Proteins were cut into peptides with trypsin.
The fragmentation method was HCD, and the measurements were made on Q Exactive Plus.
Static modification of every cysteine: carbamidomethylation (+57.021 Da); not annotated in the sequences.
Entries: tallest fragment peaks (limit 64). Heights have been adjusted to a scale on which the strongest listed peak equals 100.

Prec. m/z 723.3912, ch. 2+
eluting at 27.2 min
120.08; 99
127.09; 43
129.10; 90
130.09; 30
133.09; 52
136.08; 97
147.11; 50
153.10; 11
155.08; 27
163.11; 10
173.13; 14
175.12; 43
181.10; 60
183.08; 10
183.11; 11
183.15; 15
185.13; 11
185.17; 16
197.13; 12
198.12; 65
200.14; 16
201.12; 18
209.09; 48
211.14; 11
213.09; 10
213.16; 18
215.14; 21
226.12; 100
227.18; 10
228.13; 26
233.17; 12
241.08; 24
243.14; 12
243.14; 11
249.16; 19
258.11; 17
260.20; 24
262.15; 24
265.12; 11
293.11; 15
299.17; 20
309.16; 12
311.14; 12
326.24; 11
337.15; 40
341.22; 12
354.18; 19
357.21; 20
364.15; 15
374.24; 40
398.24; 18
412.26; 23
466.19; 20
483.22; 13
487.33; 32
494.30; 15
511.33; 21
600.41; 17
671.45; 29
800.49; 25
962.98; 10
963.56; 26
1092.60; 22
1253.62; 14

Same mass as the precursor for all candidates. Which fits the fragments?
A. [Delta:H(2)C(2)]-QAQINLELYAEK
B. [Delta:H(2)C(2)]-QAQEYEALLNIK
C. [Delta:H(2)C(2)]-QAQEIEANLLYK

It's B: [Delta:H(2)C(2)]-QAQEYEALLNIK.

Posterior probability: 90%
Ions assigned: 147.11 (y1), 260.20 (y2), 374.24 (y3), 487.33 (y4), 600.41 (y5), 671.45 (y6), 800.49 (y7), 963.56 (y8), 1092.60 (y9), 155.08 (b1), 226.12 (b2), 354.18 (b3), 483.22 (b4), 129.10 (y1-18), 130.09 (y1-17), 357.21 (y3-17), 209.09 (b2-17), 337.15 (b3-17), 466.19 (b4-17), 127.09 (a1), 198.12 (a2), 185.13 (internal AL), 200.14 (internal LN-28), 227.18 (internal LL), 228.13 (internal LN), 258.11 (internal QE), 265.12 (internal EY-28), 293.11 (internal EY), 341.22 (internal LLN), 364.15 (internal YEA), 412.26 (internal ALLN), 136.08 (immonium Y)